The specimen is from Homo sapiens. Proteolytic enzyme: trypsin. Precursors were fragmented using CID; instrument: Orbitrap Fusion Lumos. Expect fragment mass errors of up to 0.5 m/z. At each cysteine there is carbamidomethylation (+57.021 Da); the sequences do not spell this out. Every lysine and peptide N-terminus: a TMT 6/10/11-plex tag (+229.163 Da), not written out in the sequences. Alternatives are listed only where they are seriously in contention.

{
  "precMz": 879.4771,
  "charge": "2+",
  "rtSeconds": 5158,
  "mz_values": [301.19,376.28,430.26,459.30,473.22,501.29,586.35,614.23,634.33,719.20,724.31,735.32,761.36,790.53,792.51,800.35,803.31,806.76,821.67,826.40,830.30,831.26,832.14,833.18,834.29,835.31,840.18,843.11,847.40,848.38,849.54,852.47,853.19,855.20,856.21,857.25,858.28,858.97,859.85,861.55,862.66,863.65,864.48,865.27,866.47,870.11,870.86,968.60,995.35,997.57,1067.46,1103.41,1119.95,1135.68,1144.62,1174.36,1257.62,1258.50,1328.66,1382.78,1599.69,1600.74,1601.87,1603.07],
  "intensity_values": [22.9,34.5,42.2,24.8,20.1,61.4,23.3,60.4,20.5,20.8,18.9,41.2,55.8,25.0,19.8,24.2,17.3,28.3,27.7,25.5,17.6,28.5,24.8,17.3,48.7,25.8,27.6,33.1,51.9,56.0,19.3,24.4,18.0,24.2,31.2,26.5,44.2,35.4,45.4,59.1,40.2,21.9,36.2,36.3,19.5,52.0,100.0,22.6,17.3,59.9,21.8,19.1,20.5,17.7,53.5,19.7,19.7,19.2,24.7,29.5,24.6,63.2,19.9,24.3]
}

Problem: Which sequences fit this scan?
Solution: AEALFDFTGNSK - confident, 99%

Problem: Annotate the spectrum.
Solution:
y1: 376.28
y4: 634.33
y5: 735.32
y7: 997.57
y8: 1144.62
y9: 1257.62
y10: 1328.66
b1: 301.19
b2: 430.26
b3: 501.29
b4: 614.23
b5: 761.36
b11: 1382.78
a3: 473.22
a4: 586.35
parent-H2O++: 870.86
y9 M+1: 1258.50